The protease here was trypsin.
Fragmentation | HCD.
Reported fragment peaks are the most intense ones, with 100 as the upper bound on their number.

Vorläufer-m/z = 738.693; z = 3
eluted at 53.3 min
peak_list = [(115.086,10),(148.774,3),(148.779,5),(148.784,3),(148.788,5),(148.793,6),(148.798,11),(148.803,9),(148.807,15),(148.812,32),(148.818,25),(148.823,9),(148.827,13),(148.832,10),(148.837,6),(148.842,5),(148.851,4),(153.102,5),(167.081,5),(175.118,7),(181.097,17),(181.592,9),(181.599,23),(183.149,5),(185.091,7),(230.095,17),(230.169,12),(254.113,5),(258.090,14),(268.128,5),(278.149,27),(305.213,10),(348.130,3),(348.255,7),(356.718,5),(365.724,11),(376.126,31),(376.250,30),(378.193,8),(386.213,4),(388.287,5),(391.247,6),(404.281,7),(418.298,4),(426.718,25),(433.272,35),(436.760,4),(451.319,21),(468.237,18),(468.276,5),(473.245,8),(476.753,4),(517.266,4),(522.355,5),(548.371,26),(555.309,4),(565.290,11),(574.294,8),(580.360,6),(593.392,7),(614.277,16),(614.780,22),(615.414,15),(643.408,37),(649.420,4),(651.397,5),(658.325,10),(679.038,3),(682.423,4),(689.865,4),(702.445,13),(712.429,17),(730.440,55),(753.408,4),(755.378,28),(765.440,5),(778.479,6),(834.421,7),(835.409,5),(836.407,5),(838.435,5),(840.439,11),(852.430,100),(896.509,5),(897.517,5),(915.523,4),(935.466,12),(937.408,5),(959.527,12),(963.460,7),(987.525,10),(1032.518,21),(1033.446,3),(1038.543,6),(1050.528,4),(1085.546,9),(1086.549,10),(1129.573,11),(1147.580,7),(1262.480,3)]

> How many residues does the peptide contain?
18 amino acid residues.

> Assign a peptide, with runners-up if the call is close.
[TMTpro]-AGPLSPC[Carbamidomethyl]PPT[Phospho]PPGQSPNR
ID confidence: confident

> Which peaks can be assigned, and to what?
852.43 -> y8, 730.44 -> b5, 643.41 -> b4, 433.27 -> b2, 376.13 -> int(PPT[Phospho]), 376.25 -> b1, 755.38 -> y7, 426.72 -> y8(2+), 614.78 -> y11(2+) M+1, 1032.52 -> y10-H3PO4, 468.24 -> y9-H3PO4(2+), 230.10 -> int(PC[Carbamidomethyl]-CO), 712.43 -> b5-H2O, 614.28 -> y11(2+), 615.41 -> a4, 258.09 -> int(PC[Carbamidomethyl]), 702.45 -> a5, 959.53 -> a7, 935.47 -> y9-H3PO4, 1129.57 -> y11-H3PO4, 565.29 -> y11-H3PO4(2+), 658.33 -> y6, 987.53 -> b7, 305.21 -> whole tag, 378.19 -> y7(2+), 473.25 -> y4, 185.09 -> int(SP), 348.26 -> a1, 175.12 -> y1, 834.42 -> y8-H2O, 836.41 -> y8-NH3 M+1, 835.41 -> y8-NH3, 167.08 -> int(SP-H2O), 386.21 -> y3, 1033.45 -> y9

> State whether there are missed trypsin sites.
Missed sites: 0.

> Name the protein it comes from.
LIM and calponin homology domains 1 (Limch1, A0A5F8MPN3), residues 832 to 849.

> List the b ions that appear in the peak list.
b1, b2, b4, b5 and b7.

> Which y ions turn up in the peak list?
y1, y3, y4, y6, y7, y8, y9 and y11.